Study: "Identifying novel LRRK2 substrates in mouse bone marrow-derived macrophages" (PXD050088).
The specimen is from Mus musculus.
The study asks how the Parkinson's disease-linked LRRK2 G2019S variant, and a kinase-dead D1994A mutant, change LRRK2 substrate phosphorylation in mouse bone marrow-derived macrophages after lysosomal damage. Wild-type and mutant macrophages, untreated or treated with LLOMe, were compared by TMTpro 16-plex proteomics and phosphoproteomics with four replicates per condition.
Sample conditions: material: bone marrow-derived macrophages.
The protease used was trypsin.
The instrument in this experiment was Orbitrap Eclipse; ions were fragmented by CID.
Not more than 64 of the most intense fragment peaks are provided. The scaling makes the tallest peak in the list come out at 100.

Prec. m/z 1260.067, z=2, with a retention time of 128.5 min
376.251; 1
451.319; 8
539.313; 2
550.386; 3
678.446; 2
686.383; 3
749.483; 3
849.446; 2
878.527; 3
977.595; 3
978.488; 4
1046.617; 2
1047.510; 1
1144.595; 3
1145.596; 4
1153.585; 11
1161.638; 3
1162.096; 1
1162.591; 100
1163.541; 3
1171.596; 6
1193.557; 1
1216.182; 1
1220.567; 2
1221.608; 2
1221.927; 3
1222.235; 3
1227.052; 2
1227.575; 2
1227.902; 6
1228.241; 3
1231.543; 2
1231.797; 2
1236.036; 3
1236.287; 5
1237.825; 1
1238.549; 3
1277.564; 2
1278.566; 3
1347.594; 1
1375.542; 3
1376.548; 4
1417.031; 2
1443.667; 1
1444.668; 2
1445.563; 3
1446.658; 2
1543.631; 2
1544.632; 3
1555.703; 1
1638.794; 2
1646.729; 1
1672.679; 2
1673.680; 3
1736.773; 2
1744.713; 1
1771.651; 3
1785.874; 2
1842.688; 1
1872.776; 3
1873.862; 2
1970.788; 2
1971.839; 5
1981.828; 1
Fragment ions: 451.319 -> y(1) +K(tmtpro), 550.386 -> y(2) +V, 678.446 -> y(3) +Q, 749.483 -> y(4) +A, 878.527 -> y(5) +E, 977.595 -> y(6) +V, 1144.595 -> y(7) +S(ph), 376.251 -> b(1) +(tmtpro)-A, 539.313 -> b(2) +Y, 686.383 -> b(3) +F, 849.446 -> b(4) +Y, 978.488 -> b(5) +E, 1375.542 -> b(8) +S(ph)DD, 1046.617 -> y(7)-H3PO4, 1161.638 -> y(8)-H3PO4, 1443.667 -> y(10)-H3PO4, 1047.510 -> b(6)-H3PO4, 1277.564 -> b(8)-H3PO4, 1543.631 -> b(10)-H3PO4, 1672.679 -> b(11)-H3PO4, 1145.596 -> y(7) M+1, 1278.566 -> b(8)-H3PO4 M+1, 1376.548 -> b(8) M+1, 1444.668 -> y(10)-H3PO4 M+1, 1544.632 -> b(10)-H3PO4 M+1, 1673.680 -> b(11)-H3PO4 M+1
Proposed peptides:
  (tmtpro)-AYFYES(ph)DDS(ph)VEAQVK(tmtpro) (0.99)
Mods: a TMTpro tag on the N-terminus, phosphorylation on S6, phosphorylation on S9 and a TMTpro tag on K15
Explained intensity: 27%
Bonds covered: 12 of 14
Measured neutral mass: 2518.119 Da